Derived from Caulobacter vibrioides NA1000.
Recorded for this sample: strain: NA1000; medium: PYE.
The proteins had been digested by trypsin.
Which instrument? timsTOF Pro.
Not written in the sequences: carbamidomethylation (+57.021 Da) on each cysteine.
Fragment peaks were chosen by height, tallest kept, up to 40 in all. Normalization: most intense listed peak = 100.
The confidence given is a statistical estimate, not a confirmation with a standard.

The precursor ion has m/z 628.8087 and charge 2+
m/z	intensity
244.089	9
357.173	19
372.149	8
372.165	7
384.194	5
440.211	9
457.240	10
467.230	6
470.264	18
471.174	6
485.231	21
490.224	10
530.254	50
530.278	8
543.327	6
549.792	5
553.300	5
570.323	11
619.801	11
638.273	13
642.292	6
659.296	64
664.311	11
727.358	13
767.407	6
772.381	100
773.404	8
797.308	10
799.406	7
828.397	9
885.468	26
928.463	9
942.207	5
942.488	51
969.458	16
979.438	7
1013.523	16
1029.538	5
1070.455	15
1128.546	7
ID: GADAGLIEPEER (very high)
Formula: C52H85N15O21
Mass error: -1.3 ppm
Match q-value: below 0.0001
Precursor neutral mass: 1255.603 Da
Cleavage: one end was not made by the enzyme
Fragment matches:
772.381,y6
659.296,y5
942.488,y8
530.254,y4
885.468,y7
485.231,b6
357.173,int(DAGL)
1013.523,y9
727.358,b8
619.801,precursor-H2O 2+
457.240,a6
244.089,b3
372.149,b5
1128.546,y10
467.230,b6-H2O